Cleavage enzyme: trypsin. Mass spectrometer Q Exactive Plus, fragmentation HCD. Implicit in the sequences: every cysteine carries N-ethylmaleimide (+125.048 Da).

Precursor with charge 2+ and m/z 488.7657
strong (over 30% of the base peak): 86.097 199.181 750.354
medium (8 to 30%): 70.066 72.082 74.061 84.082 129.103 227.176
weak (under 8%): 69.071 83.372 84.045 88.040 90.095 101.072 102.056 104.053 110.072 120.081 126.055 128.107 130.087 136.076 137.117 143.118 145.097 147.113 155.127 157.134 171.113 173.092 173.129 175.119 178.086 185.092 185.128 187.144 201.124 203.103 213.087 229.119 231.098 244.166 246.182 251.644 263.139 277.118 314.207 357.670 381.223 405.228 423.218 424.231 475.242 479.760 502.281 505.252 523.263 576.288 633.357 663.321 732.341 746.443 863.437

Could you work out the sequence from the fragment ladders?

The precursor has m/z 488.7657 and charge 2+, which gives a neutral mass of 975.517 Da.

y series, reading in from the C-terminus, initial value water plus a proton (19.018):
y1 175.119: +156.101 = R
y3 475.242: +300.123 = a gap that fits H + Y, or N + W (order open)
y4 576.288: +101.046 = T
y5 663.321: +87.033 = S
y6 750.354: +87.033 = S
y7 863.437: +113.083 = L/I
How far from the last y ion to MH+? 113.09 = L/I

Start at 1.007 (a proton) and follow the b series from the N-terminus:
b2 227.176: +226.169 = tentatively L/I + L/I
b3 314.207: +87.031 = S

Sequence with mass gaps: LLSST[300.123]R. Each L may be isoleucine.

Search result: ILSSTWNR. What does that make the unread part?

WN accounts for the 300.123 gap (calc. 300.122).
Its calculated mass is 975.514 Da, and the precursor gives 975.517.

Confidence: firm
Interpreted peaks:
86.097 → immonium L/I
750.354 → y6
199.181 → a2
227.176 → b2
74.061 → immonium T
863.437 → y7
175.119 → y1
663.321 → y5
201.124 → int. LS
576.288 → y4
475.242 → y3
479.760 → parent-H2O 2+
173.129 → int. LS-CO
732.341 → y6-H2O
423.218 → y7-H2O 2+
314.207 → b3